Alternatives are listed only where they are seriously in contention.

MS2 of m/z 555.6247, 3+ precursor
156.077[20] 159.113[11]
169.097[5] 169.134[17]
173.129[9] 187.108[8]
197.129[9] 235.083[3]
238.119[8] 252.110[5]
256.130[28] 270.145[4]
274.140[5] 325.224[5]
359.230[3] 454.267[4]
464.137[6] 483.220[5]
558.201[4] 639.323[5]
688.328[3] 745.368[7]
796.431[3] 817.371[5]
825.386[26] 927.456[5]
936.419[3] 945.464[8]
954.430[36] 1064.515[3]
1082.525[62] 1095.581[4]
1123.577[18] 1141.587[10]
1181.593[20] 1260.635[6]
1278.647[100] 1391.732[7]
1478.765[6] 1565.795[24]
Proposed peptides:
1. VSSLPVKEGERPTEH	confident
Mods: none
Theoretical neutral mass: 1663.8529 Da
Protein: Propionyl-CoA carboxylase alpha chain, mitochondrial (pcca-1, Q19842)
Species: Caenorhabditis elegans
Precursor neutral mass: 1663.852 Da
Order taken from the database: G9-E10, P12-E14
Fragment ions: 156.077 (y1) | 159.113 (a2) | 169.097 (b2-H2O) | 169.134 (int. PV-CO) | 187.108 (b2) | 197.129 (int. PV) | 256.130 (b3-H2O) | 274.140 (b3) | 325.224 (int. PVK) | 454.267 (int. PVKE) | 483.220 (y4) | 639.323 (y5) | 825.386 (y7) | 936.419 (y8-H2O) | 954.430 (y8) | 1064.515 (y9-H2O) | 1082.525 (y9) | 1181.593 (y10) | 1260.635 (y11-H2O) | 1278.647 (y11) | 1391.732 (y12) | 1478.765 (y13) | 1565.795 (y14)

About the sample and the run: Species sampled: Caenorhabditis elegans. Sample conditions: strain: syp-4::ha(ie29); gfp::cosa-1(meIs8); genotype: HA-tagged SYP-4, GFP-tagged COSA-1; material: meiotic nuclei from germline; time: young adult (48 hours after L1); medium: peptone-enriched nematode growth medium with E. coli OP50; treatment: bait: anti-HA antibody (SYP-4::HA); extract: anti-HA immunoprecipitation, in-gel digestion. Cleaved with chymotrypsin.